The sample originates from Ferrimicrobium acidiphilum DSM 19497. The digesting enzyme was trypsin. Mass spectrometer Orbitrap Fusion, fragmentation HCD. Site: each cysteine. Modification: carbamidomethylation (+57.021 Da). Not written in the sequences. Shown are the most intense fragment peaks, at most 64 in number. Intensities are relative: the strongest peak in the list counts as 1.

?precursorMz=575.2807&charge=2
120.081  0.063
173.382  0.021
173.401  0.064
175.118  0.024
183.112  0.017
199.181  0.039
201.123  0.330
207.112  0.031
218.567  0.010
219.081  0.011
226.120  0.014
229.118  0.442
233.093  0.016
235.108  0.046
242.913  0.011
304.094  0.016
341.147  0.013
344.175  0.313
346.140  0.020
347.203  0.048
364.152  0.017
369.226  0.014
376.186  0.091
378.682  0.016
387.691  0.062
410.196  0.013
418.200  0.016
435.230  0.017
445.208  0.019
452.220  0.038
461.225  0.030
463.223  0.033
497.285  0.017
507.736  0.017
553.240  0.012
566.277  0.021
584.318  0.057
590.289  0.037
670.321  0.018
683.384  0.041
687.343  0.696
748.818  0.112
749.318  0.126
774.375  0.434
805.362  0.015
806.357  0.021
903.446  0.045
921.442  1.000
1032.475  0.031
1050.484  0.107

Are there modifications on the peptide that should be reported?
The answer is no.

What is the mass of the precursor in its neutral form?
(m/z − 1.00728) × 2 = 1148.547 Da.

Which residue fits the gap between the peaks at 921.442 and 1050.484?
Measured gap 129.042 versus residue mass 129.043: a match to glutamate (E).

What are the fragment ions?
120.081 [immonium F] | 175.118 [y1] | 201.123 [a2] | 207.112 [int(FS-CO)] | 226.120 [int(PQ)] | 229.118 [b2] | 235.108 [int(FS)] | 341.147 [int(PQD)] | 344.175 [y6 2+] | 346.140 [int(EFS-H2O)] | 347.203 [y3] | 364.152 [int(EFS)] | 376.186 [b3] | 378.682 [y7-H2O 2+] | 387.691 [y7 2+] | 445.208 [b4-H2O] | 452.220 [y8-H2O 2+] | 461.225 [y8 2+] | 463.223 [b4] | 566.277 [precursor-H2O 2+] | 590.289 [y5] | 670.321 [b6-H2O] | 687.343 [y6] | 774.375 [y7] | 921.442 [y8] | 1032.475 [y9-H2O] | 1050.484 [y9]

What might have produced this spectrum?
#1 VEFSPQDATR, probability 99%